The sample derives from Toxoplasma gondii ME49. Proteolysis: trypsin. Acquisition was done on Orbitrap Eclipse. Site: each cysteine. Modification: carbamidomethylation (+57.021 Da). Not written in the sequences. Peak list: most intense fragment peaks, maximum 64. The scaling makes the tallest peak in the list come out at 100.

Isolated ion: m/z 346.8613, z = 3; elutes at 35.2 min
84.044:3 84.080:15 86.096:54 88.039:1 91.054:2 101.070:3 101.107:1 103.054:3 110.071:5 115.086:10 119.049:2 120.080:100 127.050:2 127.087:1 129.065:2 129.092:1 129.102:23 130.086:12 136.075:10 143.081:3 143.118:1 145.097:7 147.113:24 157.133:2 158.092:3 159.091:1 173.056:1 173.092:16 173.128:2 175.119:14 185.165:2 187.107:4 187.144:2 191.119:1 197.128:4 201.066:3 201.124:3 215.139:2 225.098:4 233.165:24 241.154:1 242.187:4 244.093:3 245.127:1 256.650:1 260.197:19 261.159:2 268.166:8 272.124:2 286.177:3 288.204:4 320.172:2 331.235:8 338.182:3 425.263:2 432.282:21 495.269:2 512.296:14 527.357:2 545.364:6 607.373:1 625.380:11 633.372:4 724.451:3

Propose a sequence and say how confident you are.
AAGDVLSHIR
ID confidence: 99%
Other contenders: none in contention

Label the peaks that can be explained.
86.10 = imm(L/I), 88.04 = imm(D), 110.07 = imm(H), 115.09 = a2+, 143.08 = b2+, 158.09 = y1-NH3+, 175.12 = y1+, 244.09 = int. AGD, 256.65 = y4++, 272.12 = int. GDV, 288.20 = y2+, 320.17 = int. LSH-H2O, 338.18 = int. LSH, 425.26 = y3+, 495.27 = y4-NH3+, 512.30 = y4+, 607.37 = y5-H2O+, 625.38 = y5+, 724.45 = y6+

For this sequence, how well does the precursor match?
The calculated m/z equals 346.8612; accordingly, the error equals +0.3 ppm.

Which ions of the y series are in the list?
y1, y2, y3, y4, y5 and y6.

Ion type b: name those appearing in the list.
b2.

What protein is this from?
Dynamin-related protein (DrpA, B9V0F0), residues 778 to 787 (not unique: other genes encoding it, 1).